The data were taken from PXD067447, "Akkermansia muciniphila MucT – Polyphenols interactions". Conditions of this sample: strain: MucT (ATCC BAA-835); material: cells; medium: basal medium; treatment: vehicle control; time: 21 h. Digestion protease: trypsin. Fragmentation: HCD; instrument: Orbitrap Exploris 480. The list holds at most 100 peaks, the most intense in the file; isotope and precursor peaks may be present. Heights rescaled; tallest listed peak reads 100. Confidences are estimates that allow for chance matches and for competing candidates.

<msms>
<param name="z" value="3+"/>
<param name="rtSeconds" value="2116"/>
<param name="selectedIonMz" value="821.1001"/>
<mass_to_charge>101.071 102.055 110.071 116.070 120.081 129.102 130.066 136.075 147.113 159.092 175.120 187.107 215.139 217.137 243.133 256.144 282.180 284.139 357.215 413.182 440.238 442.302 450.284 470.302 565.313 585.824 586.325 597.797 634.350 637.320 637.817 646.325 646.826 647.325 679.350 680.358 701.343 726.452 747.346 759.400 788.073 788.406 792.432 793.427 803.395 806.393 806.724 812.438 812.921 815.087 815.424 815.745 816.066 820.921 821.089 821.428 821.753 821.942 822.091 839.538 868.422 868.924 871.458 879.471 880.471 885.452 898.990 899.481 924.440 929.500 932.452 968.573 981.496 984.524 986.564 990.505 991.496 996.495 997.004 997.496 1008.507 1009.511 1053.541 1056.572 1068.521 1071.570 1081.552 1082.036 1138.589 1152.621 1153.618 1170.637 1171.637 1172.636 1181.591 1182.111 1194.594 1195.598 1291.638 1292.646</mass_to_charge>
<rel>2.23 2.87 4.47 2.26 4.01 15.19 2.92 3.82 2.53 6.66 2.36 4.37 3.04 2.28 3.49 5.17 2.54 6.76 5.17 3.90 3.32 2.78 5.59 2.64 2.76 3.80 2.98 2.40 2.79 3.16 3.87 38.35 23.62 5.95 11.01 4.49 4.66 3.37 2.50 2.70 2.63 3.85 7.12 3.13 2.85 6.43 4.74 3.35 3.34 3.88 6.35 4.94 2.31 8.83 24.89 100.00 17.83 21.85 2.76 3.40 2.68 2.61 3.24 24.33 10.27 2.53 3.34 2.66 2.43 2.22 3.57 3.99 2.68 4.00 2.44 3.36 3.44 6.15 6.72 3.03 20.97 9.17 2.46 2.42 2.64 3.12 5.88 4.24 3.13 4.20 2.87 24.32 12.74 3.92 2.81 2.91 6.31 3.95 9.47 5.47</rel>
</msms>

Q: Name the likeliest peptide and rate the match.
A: VSLGIKQLESDPWESINDRFK
P(correct): 0.99
Alternatives: none

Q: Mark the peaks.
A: y10^2 at 646.325 | y7 at 879.471 | b11 at 1170.637 | y10^2+i at 646.826 | y8 at 1008.507 | y1-H2O at 129.102 | b11+i at 1171.637 | y5 at 679.350 | y7+i at 880.471 | y10 at 1291.638 | y8+i at 1009.511 | y6 at 792.432 | int PW at 284.139 | y16^2+i at 997.004 | immonium W at 159.092 | parent-NH3^3 at 815.424 | y9 at 1194.594 | y16^2 at 996.495 | y10^2+2i at 647.325 | y18^2 at 1081.552 | y3 at 450.284 | y10+i at 1292.646 | int PW-CO at 256.144 | b4 at 357.215 | y5+i at 680.358 | b2 at 187.107 | b11-H2O at 1152.621 | immonium F at 120.081 | b9 at 968.573 | y9+i at 1195.598 | b11+2i at 1172.636 | int PWE at 413.182 | parent-H2O^3 at 815.087 | y10-NH3^2 at 637.817 | y20^3+i at 788.406 | b11^2 at 585.824 | y15^2 at 932.452 | int LE at 243.133 | y8-NH3 at 991.496 | b8 at 839.538 | b7 at 726.452 | y8-H2O at 990.505 | y7^2 at 440.238 | y10-H2O^2 at 637.320 | int LE-CO at 215.139 | b11^2+i at 586.325 | immonium E at 102.055 | b11-H2O+i at 1153.618 | y20^2 at 1181.591 | b12^2 at 634.350 | a5 at 442.302 | y4 at 565.313 | y14^2 at 868.422 | b5 at 470.302 | y20^3 at 788.073 | y14^2+i at 868.924 | b3-H2O at 282.180 | y1 at 147.113 | y12^2 at 747.346 | y9^2 at 597.797 | immonium Q at 101.071